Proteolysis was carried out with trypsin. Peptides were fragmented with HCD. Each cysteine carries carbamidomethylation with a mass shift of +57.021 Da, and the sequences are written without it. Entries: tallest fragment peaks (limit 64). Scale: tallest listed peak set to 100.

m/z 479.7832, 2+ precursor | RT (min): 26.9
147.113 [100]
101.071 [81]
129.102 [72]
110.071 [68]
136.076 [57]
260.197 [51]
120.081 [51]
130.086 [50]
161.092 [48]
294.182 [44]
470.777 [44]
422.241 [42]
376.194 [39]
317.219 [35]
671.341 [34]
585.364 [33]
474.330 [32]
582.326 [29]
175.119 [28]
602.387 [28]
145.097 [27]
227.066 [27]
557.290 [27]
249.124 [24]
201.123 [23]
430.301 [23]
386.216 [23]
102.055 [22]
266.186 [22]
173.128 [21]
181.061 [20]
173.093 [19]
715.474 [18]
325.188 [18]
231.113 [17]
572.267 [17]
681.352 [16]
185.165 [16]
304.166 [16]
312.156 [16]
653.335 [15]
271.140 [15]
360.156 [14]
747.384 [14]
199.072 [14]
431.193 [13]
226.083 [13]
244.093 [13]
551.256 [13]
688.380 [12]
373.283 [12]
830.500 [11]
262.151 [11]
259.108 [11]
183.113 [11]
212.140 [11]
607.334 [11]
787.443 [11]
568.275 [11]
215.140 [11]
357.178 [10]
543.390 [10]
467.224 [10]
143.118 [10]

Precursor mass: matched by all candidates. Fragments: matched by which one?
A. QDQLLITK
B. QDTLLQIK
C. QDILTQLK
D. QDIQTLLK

D, namely QDIQTLLK. Matching b and y ions: 5 for A, 5 for B, 7 for C and 9 for D.

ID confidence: 0.99
Identified fragments: 147.113 = y1; 101.071 = a1; 129.102 = y1-H2O; 260.197 = y2; 130.086 = y1-NH3; 470.777 = prec-H2O(2+); 585.364 = y5-NH3; 474.330 = y4; 602.387 = y5; 227.066 = b2-NH3; 715.474 = y6; 681.352 = b6-H2O; 226.083 = b2-H2O; 244.093 = b2; 373.283 = y3; 830.500 = y7; 568.275 = b5-H2O; 357.178 = b3; 467.224 = b4-H2O